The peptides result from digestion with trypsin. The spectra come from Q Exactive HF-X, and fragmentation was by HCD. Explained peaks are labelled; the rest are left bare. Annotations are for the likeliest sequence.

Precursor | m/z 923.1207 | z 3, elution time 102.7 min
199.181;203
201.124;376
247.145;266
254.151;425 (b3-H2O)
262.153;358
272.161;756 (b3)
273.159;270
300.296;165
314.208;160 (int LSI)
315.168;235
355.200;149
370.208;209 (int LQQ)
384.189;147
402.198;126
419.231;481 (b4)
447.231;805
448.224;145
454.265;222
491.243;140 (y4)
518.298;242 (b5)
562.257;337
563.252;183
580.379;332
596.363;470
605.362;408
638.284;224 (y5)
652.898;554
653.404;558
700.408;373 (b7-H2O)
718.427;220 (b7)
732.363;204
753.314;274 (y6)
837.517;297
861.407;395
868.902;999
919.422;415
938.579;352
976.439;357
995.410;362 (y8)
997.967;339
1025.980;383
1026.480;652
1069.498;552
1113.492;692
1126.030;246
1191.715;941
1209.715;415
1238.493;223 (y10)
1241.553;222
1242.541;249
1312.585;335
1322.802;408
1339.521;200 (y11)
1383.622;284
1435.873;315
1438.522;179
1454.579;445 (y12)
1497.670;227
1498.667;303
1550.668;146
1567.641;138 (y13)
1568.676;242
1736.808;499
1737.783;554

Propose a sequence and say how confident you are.
TAVFVLSILQQLDTNENQDM[Oxidation]QDTK
Reliability: high, 98%

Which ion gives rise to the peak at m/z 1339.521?
At m/z 1339.521 the ion is y11, which denotes the last 11 residues (TNENQDMQDTK), charge 1+.

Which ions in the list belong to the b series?
b3, b4, b5 and b7.

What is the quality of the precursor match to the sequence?
theoretical_mz=923.1200; error=+0.8 ppm.